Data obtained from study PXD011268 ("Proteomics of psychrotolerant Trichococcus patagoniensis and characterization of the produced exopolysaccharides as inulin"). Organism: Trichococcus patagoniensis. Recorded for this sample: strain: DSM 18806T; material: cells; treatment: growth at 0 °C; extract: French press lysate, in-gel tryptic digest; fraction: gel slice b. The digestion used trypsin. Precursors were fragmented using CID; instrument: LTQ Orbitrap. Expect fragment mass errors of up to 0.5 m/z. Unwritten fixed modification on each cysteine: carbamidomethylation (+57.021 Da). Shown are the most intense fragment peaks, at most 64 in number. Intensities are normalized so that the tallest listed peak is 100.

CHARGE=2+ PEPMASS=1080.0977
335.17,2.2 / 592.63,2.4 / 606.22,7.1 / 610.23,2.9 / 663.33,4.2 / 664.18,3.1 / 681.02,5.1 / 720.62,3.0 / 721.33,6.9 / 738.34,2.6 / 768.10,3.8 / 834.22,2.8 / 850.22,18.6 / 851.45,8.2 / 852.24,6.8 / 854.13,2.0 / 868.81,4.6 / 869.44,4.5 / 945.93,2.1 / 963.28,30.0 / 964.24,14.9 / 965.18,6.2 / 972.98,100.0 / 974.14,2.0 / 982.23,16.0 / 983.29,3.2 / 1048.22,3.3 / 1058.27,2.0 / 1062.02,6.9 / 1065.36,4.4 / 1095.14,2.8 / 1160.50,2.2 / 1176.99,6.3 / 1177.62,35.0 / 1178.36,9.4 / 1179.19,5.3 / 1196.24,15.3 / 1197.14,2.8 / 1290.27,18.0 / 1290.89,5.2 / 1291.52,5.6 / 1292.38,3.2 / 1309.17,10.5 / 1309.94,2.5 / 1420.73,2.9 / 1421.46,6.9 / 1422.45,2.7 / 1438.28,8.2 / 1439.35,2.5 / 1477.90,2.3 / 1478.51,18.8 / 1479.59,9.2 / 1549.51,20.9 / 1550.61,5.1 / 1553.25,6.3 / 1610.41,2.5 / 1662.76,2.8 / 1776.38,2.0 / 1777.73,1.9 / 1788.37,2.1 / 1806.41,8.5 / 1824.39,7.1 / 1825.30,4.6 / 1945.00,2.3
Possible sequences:
  LTPANLAGMITLIEDGTISTK, very high, 99%
Chemical formula: C94H163N23O32S; Calculated mass: 2158.1555 Da; Explained intensity: 68%; Protein match: Aspartyl/glutamyl-tRNA(Asn/Gln) amidotransferase subunit B (gatB, A0A2T5IMB8); Species: Trichococcus patagoniensis; Measured neutral mass: 2158.181 Da; Order not fixed by the main ion series: L1-T2, P3-N5, T11-L12, E14-D15, T17-I18, S19-K21
Fragment annotation: y(3)+ (335.17); y(6)+ (606.22); y(8)+ (850.22); y(9)+ (963.28); y(11)+ (1177.62); y(12)+ (1290.27); y(14)+ (1478.51); y(15)+ (1549.51); y(16)+ (1662.76); y(19)++ (972.98); b(6)+ (610.23); b(7)+ (681.02); b(8)+ (738.34); b(9)+ (869.44); b(10)+ (982.23); b(12)+ (1196.24); b(16)+ (1610.41); y(10)-H2O+ (1058.27); y(11)-NH3+ (1160.50); b(7)-H2O+ (663.33); b(11)-H2O+ (1065.36); b(12)-H2O+ (1178.36); b(13)-H2O+ (1291.52); b(14)-H2O+ (1420.73); b(10)+ iso1 (983.29); b(12)-H2O+ iso1 (1179.19); b(12)+ iso1 (1197.14); y(14)+ iso1 (1479.59); y(15)+ iso1 (1550.61)